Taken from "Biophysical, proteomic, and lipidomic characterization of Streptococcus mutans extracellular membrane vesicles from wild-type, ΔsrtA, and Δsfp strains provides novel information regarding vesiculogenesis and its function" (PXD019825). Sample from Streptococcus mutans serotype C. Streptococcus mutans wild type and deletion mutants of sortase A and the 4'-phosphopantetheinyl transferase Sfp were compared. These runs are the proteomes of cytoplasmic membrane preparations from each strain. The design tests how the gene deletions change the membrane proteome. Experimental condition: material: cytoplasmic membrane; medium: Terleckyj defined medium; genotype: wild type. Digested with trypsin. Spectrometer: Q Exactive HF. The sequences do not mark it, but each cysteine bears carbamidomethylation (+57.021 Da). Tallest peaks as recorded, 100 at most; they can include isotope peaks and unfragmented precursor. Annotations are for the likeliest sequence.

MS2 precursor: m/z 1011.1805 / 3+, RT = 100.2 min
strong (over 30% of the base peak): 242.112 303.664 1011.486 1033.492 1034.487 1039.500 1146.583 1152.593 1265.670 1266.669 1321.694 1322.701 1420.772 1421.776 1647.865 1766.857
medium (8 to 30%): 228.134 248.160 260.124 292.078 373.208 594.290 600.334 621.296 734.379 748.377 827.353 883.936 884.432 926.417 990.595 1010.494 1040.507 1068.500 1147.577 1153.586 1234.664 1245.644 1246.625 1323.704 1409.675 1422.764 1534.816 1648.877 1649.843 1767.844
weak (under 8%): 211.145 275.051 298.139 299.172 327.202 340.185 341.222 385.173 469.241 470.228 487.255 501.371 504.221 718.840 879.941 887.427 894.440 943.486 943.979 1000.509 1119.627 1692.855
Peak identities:
* 211.145 = int(IP)
* 248.160 = y2
* 298.139 = int(PAE)
* 594.290 = y5
* 621.296 = int(PAESHV)
* 827.353 = b7
* 883.936 = y16^2+
* 884.432 = y16^2+ 13C
* 926.417 = b8
* 943.486 = b17^2+
* 1033.492 = y9
* 1034.487 = y9 13C
* 1039.500 = b9
* 1040.507 = b9 13C
* 1146.583 = y10
* 1147.577 = y10 13C
* 1152.593 = b10
* 1245.644 = y11
* 1265.670 = b11
* 1266.669 = b11 13C
* 1649.843 = b15
* 1766.857 = y16
Peptide: KGYTFDDVLLIPAESHVLPNEVSMQTK
P(correct): 90%
Mods: none
Formula: C136H215N33O43S
Calculated monoisotopic mass: 3030.5372 Da
Precursor error: -5.8 ppm
Share of listed intensity explained: 42%
Bonds covered: 11 of 26
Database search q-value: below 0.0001
Protein: Inosine-5'-monophosphate dehydrogenase (guaB, A0AAX1K1D5)
Location: 11-37
Species: Streptococcus mutans
Stretches of unproven order: K1-D7, P12-S15, P19-V22, S23-Q25, T26-K27